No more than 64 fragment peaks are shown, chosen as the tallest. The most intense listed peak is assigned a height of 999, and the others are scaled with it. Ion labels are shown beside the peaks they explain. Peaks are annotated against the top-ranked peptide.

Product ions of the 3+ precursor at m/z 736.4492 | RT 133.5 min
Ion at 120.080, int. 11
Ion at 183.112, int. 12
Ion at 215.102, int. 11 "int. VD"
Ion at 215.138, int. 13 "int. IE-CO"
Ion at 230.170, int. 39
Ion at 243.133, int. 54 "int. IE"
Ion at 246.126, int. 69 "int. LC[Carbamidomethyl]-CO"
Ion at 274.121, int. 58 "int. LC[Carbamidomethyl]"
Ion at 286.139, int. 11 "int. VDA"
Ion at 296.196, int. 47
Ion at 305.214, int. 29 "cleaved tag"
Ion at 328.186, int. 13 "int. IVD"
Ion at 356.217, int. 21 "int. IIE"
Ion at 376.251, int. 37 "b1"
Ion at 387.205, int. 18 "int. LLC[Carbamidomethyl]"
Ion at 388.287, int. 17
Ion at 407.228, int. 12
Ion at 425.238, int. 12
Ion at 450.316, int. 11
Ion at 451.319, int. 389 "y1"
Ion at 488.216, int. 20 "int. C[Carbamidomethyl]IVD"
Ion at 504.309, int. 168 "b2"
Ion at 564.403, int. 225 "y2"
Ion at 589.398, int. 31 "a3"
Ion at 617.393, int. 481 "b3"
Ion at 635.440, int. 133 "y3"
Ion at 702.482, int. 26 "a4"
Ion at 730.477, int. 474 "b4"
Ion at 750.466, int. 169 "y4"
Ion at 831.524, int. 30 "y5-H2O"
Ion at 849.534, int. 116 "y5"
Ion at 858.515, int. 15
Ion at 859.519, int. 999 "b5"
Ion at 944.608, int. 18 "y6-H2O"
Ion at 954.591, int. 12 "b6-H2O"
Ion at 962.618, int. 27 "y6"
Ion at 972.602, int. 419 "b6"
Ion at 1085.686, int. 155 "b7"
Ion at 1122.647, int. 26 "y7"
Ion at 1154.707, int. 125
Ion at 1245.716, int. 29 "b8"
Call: [TMTpro]-AQIIELLC[Carbamidomethyl]IVDALK[TMTpro], probability 0.99
Molecular formula: C88[13C]14H177N19[15N]4O27S
Calculated monoisotopic mass: 2206.3256 Da
Mass error: +0.1 ppm
Share of listed intensity explained: 93%
Taxon: Mus musculus
Order taken from the database: none

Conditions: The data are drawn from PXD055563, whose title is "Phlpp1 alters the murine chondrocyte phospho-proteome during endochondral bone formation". In terms of species, the sample is from Mus musculus. Recorded for this sample: material: chondrocytes; extract: total protein (unenriched); fraction: 11. Digested with trypsin. Instrument = Orbitrap Fusion Lumos.